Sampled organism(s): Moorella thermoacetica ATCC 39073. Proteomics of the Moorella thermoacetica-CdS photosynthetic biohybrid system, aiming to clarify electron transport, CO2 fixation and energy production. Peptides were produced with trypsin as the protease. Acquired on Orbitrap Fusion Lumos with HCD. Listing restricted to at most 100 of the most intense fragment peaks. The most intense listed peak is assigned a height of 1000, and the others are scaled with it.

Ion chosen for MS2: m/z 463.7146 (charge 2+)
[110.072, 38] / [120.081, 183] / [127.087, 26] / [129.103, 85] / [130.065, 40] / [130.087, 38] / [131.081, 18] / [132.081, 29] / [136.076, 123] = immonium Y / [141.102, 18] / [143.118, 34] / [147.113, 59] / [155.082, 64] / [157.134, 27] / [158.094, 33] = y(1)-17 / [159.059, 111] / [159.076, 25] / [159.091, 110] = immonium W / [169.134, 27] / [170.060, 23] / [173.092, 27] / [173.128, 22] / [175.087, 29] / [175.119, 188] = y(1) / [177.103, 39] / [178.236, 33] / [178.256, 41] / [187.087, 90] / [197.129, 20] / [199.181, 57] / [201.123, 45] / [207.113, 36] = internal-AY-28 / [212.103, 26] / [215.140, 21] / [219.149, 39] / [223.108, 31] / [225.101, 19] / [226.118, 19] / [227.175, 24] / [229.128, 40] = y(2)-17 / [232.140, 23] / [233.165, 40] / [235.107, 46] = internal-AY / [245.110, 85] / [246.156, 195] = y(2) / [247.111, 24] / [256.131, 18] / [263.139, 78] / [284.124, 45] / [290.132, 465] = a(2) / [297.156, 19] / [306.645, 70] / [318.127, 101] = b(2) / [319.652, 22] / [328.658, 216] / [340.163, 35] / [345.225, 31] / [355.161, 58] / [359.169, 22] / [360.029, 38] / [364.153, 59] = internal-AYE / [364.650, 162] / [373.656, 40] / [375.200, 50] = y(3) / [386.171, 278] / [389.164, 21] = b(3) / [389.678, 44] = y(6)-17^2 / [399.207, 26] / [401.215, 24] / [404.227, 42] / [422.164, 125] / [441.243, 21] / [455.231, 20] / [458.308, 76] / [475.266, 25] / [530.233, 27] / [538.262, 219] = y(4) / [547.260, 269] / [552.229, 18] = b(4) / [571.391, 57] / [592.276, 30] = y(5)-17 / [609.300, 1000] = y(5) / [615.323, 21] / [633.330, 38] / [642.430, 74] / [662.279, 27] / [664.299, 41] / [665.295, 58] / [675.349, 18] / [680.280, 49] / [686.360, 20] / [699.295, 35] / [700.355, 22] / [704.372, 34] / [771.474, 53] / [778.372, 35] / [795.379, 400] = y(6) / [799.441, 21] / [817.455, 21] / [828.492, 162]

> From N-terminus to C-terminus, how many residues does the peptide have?
7 residues long.

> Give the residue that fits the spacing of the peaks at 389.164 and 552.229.
The step is 163.065; tyrosine (Y) has residue mass 163.063 and matches it.

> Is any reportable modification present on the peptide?
No, none to report.

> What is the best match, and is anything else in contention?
{"MWAYEAR": "99%"}

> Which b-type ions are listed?
b2, b3 and b4.

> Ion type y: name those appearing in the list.
y1, y2, y3, y4, y5 and y6.

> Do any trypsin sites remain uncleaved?
No missed cleavages.

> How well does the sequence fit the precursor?
The mass error is +3.3 ppm, as the calculated m/z is 463.7131.